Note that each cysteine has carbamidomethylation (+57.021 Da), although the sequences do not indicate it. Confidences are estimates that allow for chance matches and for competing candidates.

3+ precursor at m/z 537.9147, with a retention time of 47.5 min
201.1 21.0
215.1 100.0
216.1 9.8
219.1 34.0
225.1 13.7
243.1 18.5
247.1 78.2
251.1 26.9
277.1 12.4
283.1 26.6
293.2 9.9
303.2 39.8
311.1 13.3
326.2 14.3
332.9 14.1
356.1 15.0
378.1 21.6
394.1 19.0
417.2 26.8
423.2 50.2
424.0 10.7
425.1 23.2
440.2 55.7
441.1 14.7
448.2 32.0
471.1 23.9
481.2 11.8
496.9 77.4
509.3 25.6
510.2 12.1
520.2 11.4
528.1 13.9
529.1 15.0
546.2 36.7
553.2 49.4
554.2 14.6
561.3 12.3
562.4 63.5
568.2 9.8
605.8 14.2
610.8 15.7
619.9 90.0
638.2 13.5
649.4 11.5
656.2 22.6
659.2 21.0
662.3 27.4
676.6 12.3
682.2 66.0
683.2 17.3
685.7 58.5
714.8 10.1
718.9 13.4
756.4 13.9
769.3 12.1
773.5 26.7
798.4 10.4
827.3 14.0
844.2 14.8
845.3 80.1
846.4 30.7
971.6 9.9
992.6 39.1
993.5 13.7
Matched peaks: {"215.1": "a2", "225.1": "b2-H2O", "243.1": "b2", "303.2": "y2", "356.1": "b3-H2O", "423.2": "y6²⁺", "440.2": "y3", "441.1": "y3+i", "471.1": "b4-H2O", "496.9": "y7²⁺", "553.2": "y4", "554.2": "y4+i", "562.4": "y8²⁺", "619.9": "y9²⁺", "682.2": "y5", "683.2": "y5+i", "685.7": "y10²⁺", "845.3": "y6", "846.4": "y6+i", "992.6": "y7", "993.5": "y7+i"}
Leading candidate: EIMDMFYELHQR - 99%
Modifications: none | Formula: C71H106N18O21S2 | Matched intensity: 54% | Backbone bonds with an ion: 9 of 11 | From protein: Energy-coupling factor transporter ATP-binding protein EcfA2 (ecfAB, P70970) | Position in protein: 170-181 | Neutral mass: 1610.722 Da | Order taken from the database: E1-I2, Q11-R12

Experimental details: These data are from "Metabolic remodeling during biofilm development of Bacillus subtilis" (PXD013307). The sample was prepared from Bacillus subtilis subsp. subtilis NCIB 3610 = ATCC 6051 = DSM 10. Digestion protease: trypsin. The method of fragmentation was HCD. Fragments were measured at unit resolution, so match them within 0.5 m/z.